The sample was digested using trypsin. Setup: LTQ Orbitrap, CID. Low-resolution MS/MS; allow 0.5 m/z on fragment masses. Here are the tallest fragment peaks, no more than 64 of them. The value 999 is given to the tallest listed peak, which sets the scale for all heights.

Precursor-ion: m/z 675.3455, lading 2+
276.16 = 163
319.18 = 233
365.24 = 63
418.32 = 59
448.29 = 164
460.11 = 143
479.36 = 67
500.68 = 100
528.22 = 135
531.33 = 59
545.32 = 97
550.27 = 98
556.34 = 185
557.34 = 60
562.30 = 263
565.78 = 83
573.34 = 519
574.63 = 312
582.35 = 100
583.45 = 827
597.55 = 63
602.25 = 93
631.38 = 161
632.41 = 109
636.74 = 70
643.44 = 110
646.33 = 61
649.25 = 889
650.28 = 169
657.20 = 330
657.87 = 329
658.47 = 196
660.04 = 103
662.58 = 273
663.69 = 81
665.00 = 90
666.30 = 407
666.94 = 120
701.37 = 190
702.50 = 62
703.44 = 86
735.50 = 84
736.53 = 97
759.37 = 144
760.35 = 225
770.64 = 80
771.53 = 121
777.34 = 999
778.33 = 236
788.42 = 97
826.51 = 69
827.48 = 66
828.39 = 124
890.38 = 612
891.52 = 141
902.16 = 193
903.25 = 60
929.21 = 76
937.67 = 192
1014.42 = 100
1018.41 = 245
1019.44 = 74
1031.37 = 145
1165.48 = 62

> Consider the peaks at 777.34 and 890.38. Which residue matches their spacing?
The spacing of 113.04 matches leucine or isoleucine (L/I), whose residue mass is 113.08.

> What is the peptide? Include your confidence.
ALFQIQSNEGSR 99%

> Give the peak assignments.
[(777.34, "y7"), (649.25, "y6"), (583.45, "y10^2+"), (890.38, "y8"), (573.34, "b5"), (666.30, "p-H2O^2+"), (562.30, "y5"), (1018.41, "y9"), (778.33, "y7 M+1"), (319.18, "y3"), (701.37, "b6"), (556.34, "b5-NH3"), (650.28, "y6 M+1"), (448.29, "y4"), (1031.37, "b9"), (460.11, "b4"), (891.52, "y8 M+1"), (1014.42, "b9-NH3"), (788.42, "b7"), (545.32, "a5"), (1019.44, "y9 M+1"), (1165.48, "y10"), (702.50, "b6 M+1"), (557.34, "b5-NH3 M+1")]

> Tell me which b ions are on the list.
b4, b5, b6, b7 and b9.

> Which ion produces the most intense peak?
Identity of m/z 777.34: y7 - the last 7 residues (QSNEGSR), charge 1+.

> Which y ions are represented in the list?
y3, y4, y5, y6, y7, y8, y9 and y10.

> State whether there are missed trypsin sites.
Count: 0.